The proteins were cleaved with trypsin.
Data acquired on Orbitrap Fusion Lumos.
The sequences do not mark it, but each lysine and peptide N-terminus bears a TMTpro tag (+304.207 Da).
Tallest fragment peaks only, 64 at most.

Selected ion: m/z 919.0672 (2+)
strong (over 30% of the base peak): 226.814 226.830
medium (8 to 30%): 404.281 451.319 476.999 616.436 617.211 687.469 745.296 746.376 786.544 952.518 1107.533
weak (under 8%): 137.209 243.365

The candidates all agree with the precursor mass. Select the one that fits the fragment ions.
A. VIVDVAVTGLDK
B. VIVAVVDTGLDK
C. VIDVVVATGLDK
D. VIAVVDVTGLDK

B fits best.

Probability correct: 0.99
Peak labels: 404.281: b1; 451.319: y1; 616.436: b3; 687.469: b4; 786.544: b5; 952.518: y6